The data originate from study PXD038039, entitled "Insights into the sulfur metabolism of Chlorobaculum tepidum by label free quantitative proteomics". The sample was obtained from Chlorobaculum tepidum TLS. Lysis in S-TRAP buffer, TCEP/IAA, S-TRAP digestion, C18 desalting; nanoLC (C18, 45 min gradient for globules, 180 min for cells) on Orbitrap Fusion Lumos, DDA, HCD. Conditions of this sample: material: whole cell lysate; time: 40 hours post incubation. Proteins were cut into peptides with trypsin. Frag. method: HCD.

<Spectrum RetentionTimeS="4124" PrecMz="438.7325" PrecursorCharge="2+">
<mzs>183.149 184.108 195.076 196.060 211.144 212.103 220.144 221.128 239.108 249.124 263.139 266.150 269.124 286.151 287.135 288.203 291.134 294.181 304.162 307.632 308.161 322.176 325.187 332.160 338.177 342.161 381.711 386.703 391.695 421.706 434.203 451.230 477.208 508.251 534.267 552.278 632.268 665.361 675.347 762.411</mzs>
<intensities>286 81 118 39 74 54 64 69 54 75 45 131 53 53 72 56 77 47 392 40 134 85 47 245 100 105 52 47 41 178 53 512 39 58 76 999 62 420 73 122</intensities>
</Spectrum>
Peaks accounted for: 304.162 (y2) | 451.230 (y3) | 552.278 (y4) | 665.361 (y5) | 762.411 (y6) | 381.711 (y6++) | 212.103 (b2) | 325.187 (b3) | 286.151 (y2-H2O) | 287.135 (y2-NH3) | 434.203 (y3-NH3) | 534.267 (y4-H2O) | 195.076 (b2-NH3) | 308.161 (b3-NH3) | 184.108 (a2) | 183.149 (int PI-CO) | 211.144 (int PI) | 221.128 (int TF-CO) | 249.124 (int TF)
Putative peptide: NPITFER
Confidence: near certain
Molecular formula: C39H61N11O12; Precursor mass error: +0.4 ppm; Intensity explained: 69%; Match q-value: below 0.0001; Protein: Adenylosuccinate lyase (purB, Q8KDQ6); Protein positions: 270-276; Taxon: Chlorobaculum tepidum; Neutral mass: 875.450 Da; Order not shown by the fragments: E6-R7